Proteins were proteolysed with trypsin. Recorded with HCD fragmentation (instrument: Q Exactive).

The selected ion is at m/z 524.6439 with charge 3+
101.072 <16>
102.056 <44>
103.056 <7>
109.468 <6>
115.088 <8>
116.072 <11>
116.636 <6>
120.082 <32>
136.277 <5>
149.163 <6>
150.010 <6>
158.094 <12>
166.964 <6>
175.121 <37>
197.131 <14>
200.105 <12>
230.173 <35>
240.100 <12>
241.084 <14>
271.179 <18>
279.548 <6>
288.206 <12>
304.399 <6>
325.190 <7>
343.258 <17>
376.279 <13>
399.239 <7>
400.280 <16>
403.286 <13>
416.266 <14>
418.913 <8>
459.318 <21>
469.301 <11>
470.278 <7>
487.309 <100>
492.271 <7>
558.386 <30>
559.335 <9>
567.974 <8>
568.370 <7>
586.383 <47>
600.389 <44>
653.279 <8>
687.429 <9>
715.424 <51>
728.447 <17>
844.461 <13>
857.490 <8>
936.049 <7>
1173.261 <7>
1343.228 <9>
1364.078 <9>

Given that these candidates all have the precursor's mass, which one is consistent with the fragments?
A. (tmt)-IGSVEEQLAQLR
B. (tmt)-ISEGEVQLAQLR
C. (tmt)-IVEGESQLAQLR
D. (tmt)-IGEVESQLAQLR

The answer is A.

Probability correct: 99%
Assigned peaks: imm Q 101.072, imm E 102.056, y1-NH3 158.094, y1 175.121, int(AQ) 200.105, cleaved tag 230.173, y2-NH3 271.179, y2 288.206, b1 343.258, y3-NH3 399.239, b2 400.280, y3 416.266, a3 459.318, b3-H2O 469.301, y4-NH3 470.278, b3 487.309, a4 558.386, b4-H2O 568.370, b4 586.383, y5 600.389, a5 687.429, b5 715.424, y6 728.447, b6 844.461, y7 857.490